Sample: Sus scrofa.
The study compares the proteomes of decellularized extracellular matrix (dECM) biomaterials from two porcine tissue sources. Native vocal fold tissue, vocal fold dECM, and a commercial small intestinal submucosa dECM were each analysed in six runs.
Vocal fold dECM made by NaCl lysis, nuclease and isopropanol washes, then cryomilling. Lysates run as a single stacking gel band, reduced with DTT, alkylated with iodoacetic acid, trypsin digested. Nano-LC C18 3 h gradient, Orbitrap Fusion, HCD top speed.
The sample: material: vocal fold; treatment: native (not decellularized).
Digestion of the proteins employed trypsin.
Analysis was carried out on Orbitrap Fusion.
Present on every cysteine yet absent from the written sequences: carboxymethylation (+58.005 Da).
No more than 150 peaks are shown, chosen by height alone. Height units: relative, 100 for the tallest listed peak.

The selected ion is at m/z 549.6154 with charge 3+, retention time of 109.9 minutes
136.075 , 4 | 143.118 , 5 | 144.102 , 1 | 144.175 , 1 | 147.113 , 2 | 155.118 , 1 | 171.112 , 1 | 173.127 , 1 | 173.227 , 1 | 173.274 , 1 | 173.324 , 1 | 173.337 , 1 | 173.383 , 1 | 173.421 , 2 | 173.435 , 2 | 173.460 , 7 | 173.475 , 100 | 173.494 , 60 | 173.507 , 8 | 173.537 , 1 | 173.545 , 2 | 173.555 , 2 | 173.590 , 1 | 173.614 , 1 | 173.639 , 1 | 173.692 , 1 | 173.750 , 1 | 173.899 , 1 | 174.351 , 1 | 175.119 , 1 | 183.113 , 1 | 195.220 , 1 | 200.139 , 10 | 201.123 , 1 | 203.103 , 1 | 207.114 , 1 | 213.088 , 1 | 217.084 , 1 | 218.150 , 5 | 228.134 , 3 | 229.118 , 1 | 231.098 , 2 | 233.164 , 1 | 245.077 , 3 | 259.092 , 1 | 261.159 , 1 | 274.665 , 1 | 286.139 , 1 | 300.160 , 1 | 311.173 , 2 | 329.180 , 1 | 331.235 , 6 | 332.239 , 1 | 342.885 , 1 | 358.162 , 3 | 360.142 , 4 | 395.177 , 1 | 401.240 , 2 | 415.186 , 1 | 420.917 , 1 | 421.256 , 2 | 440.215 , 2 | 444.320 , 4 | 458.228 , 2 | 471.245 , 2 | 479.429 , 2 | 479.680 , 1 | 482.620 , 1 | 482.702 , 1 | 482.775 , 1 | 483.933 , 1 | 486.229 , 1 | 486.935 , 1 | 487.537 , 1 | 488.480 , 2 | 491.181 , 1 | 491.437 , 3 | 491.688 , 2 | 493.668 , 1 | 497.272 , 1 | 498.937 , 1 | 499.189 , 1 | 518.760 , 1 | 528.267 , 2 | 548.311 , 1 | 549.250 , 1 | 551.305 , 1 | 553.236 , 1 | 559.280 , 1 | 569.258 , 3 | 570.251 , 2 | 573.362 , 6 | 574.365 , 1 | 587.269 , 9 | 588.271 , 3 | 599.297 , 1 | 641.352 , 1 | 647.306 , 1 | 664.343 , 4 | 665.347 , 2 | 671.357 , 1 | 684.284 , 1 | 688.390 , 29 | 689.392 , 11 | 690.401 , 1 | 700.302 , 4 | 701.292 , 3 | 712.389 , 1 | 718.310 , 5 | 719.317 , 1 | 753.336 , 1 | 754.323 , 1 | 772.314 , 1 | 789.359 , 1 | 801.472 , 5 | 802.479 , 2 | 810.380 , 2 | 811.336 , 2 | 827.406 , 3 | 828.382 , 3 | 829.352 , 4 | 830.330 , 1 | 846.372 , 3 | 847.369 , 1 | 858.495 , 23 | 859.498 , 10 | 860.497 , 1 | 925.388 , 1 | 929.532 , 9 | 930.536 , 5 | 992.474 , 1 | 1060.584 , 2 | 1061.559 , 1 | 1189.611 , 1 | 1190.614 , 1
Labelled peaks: 688.390 -> y6+; 858.495 -> y8+; 689.392 -> y6+ isotope; 200.139 -> a2+; 859.498 -> y8+ isotope; 929.532 -> y9+; 587.269 -> b5+; 573.362 -> y5+; 331.235 -> y3+; 801.472 -> y7+; 218.150 -> y2+; 718.310 -> b6+; 930.536 -> y9+ isotope; 360.142 -> int(TEE); 444.320 -> y4+; 700.302 -> b6-H2O+; 829.352 -> b8-NH3+; 358.162 -> int(LDE); 569.258 -> b5-H2O+; 228.134 -> b2+; 701.292 -> b6-NH3+; 846.372 -> b8+; 588.271 -> b5+ isotope; 440.215 -> b4-H2O+; 147.113 -> y1+; 471.245 -> int(LDEI); 802.479 -> y7+ isotope; 1060.584 -> y10+; 401.240 -> y7++; 458.228 -> b4+; 311.173 -> b3-H2O+; 690.401 -> y6+ 2nd isotope; 1189.611 -> y11+; 847.369 -> b8+ isotope; 860.497 -> y8+ 2nd isotope; 719.317 -> b6+ isotope; 574.365 -> y5+ isotope; 491.181 -> int(TEEM); 671.357 -> y6-NH3+; 201.123 -> y2-NH3+; 329.180 -> b3+; 332.239 -> y3+ isotope; 415.186 -> int(GLDE); 286.139 -> int(GLD); 1190.614 -> y11+ isotope; 772.314 -> b7-NH3+
Likeliest peptide: NLTEEMAGLDEIIAK (99%)
Modified residues: none | Calculated monoisotopic mass: 1645.8233 Da | Error: +0.7 ppm | Explained intensity: 41% | Bond coverage: 13 of 14 | Order taken from the database: N1-L2